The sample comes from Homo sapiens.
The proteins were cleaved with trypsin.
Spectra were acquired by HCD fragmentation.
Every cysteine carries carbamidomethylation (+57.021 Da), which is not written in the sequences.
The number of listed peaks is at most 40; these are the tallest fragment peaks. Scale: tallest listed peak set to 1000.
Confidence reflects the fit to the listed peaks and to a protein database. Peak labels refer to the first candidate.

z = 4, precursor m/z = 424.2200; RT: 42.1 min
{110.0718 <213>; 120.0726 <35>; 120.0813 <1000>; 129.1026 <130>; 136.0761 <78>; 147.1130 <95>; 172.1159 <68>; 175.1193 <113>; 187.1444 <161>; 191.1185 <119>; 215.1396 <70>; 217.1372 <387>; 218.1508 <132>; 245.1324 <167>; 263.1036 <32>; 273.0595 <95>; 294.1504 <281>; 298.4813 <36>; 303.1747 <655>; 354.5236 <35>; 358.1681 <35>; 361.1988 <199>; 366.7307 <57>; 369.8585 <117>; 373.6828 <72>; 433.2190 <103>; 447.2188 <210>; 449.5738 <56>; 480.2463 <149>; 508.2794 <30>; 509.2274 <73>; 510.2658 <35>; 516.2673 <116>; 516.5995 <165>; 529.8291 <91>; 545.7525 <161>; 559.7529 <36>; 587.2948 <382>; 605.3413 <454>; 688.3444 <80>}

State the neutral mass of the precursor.
The neutral mass is 1692.851 Da, from (m/z − 1.00728) × 4.

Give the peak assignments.
110.0718 → Imm-H
120.0813 → Imm-F
175.1193 → y1
187.1444 → internal IT-28
191.1185 → a2
215.1396 → internal IT
294.1504 → y4^2+
298.4813 → b8^3+
361.1988 → y2
369.8585 → b10^3+
447.2188 → b8^2+
449.5738 → y11^3+
516.2673 → y13^3+
516.5995 → y13^3+ isotope
587.2948 → y4
688.3444 → y5

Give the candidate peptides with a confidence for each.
{"FAEHLSAHITPEWR": "very strong"}

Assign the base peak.
m/z 120.0813 is labelled Imm-F, which refers to the immonium ion of phenylalanine.

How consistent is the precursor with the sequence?
m/z (calc) = 424.2166; error = +8.0 ppm.